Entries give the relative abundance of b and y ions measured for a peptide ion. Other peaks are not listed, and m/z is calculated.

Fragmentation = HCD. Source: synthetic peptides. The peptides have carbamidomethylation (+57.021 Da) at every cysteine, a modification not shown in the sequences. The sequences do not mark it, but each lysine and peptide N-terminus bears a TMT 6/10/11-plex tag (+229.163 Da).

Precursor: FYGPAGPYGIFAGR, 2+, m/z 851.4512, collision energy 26
377.24|1.00[b1] 540.30|0.79[b2]
1325.66|0.72[y13] 1162.60|0.71[y12]
597.32|0.59[b3] 1105.58|0.47[y11]
765.41|0.29[b5] 822.43|0.27[b6]
937.49|0.27[y9] 880.47|0.19[y8]
1252.66|0.19[b10] 175.12|0.17[y1]
450.25|0.13[y4] 1139.57|0.11[b9]
303.18|0.09[y3] 620.35|0.08[y6]
1082.55|0.08[b8] 663.34|0.07[y13^2]
1527.78|0.07[b13] 232.14|0.06[y2]
1399.72|0.06[b11] 553.29|0.05[y11^2]
1470.76|0.05[b12] 694.38|0.04[b4]
581.80|0.03[y12^2] 563.33|0.02[y5]

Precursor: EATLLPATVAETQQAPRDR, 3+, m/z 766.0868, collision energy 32
757.47|1.00[b5] 644.38|0.78[b4]
531.30|0.42[b3] 175.12|0.32[y1]
770.40|0.19[y14^2] 359.21|0.17[b1]
430.25|0.13[b2] 486.25|0.11[y8^2]
925.56|0.08[b7] 1061.57|0.08[b18^2]
1026.60|0.07[b8] 290.15|0.06[y2]
969.52|0.06[y18^2] 272.15|0.05[y4^2]
586.29|0.05[y10^2] 826.94|0.05[y15^2]
1171.58|0.05[y10] 1539.79|0.05[y14]
543.30|0.04[y4] 971.50|0.04[y8]
307.67|0.03[y5^2] 614.34|0.03[y5]
686.35|0.03[y12^2] 883.48|0.03[y16^2]
934.01|0.03[y17^2] 1100.54|0.03[y9]
371.70|0.02[y6^2] 435.73|0.02[y7^2]
550.78|0.02[y9^2] 635.83|0.02[y11^2]
721.87|0.02[y13^2] 742.40|0.02[y6]
870.45|0.02[y7] 1125.67|0.02[b9]
1270.65|0.02[y11] 1196.71|0.01[b10]
1371.70|0.01[y12]

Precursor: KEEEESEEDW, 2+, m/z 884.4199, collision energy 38
782.37|1.00[b9^2] 660.34|0.78[b7^2]
552.30|0.72[b5^2] 595.82|0.54[b6^2]
724.86|0.43[b8^2] 205.10|0.29[y1]
320.12|0.23[y2] 587.43|0.19[b1]
1103.60|0.15[b5] 974.56|0.13[b4]
1319.67|0.13[b7] 716.47|0.12[b2]
845.51|0.11[b3] 1190.63|0.08[b6]
1563.74|0.06[b9]

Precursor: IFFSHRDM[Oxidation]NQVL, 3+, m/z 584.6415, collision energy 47
343.25|1.00[b1] 490.32|0.97[b2]
566.81|0.51[b7^2] 637.39|0.34[b3]
724.42|0.28[b4] 132.10|0.20[y1]
697.35|0.13[b9^2] 231.17|0.12[y2]
509.30|0.11[b6^2] 861.48|0.06[b5]
640.33|0.04[b8^2]

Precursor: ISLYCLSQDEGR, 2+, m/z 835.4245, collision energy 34
361.18|1.00[y3] 343.25|0.58[b1]
232.14|0.49[y2] 430.29|0.37[b2]
543.37|0.29[b3] 706.43|0.22[b4]
175.12|0.19[y1] 866.46|0.19[b5]
1327.59|0.19[y11] 964.42|0.10[y8]
1127.48|0.10[y9] 1309.67|0.10[b9]
691.30|0.09[y6] 979.55|0.09[b6]
476.21|0.07[y4] 1066.58|0.05[b7]
1240.56|0.05[y10] 604.27|0.04[y5]
1194.64|0.02[b8] 1438.71|0.02[b10]
1495.73|0.02[b11]

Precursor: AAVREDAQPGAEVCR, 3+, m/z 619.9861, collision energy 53
372.24|1.00[b2] 301.21|0.69[b1]
175.12|0.48[y1] 471.31|0.35[b3]
436.25|0.31[b6^2] 434.22|0.10[y3]
314.21|0.08[b4^2] 335.15|0.08[y2]
535.79|0.08[b8^2] 788.37|0.06[y7]
871.48|0.06[b6] 471.76|0.05[b7^2]
691.32|0.05[y6] 378.73|0.03[b5^2]
563.26|0.02[y4] 634.30|0.02[y5]
942.52|0.02[b7] 584.32|0.01[b9^2]
612.83|0.01[b10^2] 756.46|0.01[b5]
987.47|0.01[y9] 1070.58|0.01[b8]

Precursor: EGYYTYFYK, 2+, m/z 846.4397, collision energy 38
376.28|1.00[y1] 579.30|0.80[b3]
843.41|0.67[b5] 539.34|0.63[y2]
359.21|0.61[b1] 686.41|0.55[y3]
742.36|0.54[b4] 416.23|0.52[b2]
1006.47|0.46[b6] 849.47|0.43[y4]
950.52|0.39[y5] 1153.54|0.32[b7]
1333.67|0.15[y8] 1113.58|0.14[y6]
1316.60|0.06[b8]